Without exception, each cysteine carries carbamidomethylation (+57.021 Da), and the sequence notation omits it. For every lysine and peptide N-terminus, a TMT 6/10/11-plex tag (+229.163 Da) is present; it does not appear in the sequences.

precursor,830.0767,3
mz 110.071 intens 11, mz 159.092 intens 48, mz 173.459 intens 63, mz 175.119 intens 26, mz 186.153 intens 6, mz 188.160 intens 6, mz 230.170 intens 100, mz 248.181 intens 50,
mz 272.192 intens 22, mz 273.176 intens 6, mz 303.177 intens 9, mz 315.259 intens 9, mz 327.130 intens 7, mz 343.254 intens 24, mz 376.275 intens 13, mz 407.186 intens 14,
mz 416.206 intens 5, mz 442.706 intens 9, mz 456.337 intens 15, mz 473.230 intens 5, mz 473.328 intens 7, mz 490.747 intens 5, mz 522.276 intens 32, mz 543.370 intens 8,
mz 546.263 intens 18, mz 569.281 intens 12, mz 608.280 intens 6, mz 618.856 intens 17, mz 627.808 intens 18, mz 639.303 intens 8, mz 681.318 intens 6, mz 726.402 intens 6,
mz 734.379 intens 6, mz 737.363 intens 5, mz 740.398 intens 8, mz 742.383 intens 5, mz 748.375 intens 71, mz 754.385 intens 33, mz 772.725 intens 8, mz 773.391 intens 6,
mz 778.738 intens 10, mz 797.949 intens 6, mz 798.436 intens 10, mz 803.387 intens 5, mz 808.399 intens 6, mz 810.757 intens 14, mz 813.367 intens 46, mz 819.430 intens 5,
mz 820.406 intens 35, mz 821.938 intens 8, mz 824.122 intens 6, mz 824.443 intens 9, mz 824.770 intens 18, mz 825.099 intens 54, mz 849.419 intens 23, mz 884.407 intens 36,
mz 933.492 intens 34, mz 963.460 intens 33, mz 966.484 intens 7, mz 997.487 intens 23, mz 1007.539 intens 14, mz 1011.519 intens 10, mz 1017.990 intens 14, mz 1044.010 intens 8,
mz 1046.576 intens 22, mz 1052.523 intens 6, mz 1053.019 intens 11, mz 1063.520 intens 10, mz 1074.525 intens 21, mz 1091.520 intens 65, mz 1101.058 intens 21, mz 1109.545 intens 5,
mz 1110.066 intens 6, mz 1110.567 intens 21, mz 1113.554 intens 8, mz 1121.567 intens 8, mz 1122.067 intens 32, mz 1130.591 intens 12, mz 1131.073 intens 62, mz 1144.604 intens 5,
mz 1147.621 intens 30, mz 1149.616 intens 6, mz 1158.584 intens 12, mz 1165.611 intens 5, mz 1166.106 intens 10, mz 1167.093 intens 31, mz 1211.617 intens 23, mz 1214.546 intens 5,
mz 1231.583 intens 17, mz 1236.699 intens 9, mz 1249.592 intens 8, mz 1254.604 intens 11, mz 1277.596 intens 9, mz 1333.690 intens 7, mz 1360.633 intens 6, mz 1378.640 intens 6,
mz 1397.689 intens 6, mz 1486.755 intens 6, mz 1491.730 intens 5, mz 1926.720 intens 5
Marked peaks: 110.07: immonium H, 159.09: immonium W, 175.12: y1, 230.17: whole tag, 303.18: y2, 407.19: y6²⁺, 442.71: y7²⁺, 522.28: b2, 569.28: y4, 748.38: b4, 754.39: y12-H2O²⁺, 813.37: y6, 820.41: y13²⁺, 849.42: b5, 884.41: y7, 933.49: y8-CH4SO, 963.46: b6, 997.49: y8, 1046.58: y9-CH4SO, 1063.52: a7, 1091.52: b7, 1110.57: y9, 1147.62: y10-CH4SO, 1211.62: y10, 1277.60: b8, 1360.63: b9-H2O, 1378.64: b9, 1397.69: y11, 1491.73: b10
Hits:
* YEPETNQWTLIAPM[Oxidation]HEQR [0.99]
Modifications: oxidation on M14
Formula: C107[13C]4H167N28[15N]O34S
Calculated mass: 2487.2055 Da
Precursor error: +1.1 ppm
Share of listed intensity explained: 47%
Cleavages seen: 13 of 17
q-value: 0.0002
Observed mass: 2487.208 Da
Order not shown by the fragments: Y1-E2, P3-E4, P13-M14, H15-E16

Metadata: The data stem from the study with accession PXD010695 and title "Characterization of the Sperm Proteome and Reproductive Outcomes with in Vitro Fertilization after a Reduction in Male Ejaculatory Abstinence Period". The sample under study is from Homo sapiens. Conditions of this sample: material: sperm from semen; clinical group: normal. Protease used: trypsin. Spectra were recorded on Orbitrap Fusion using HCD fragmentation.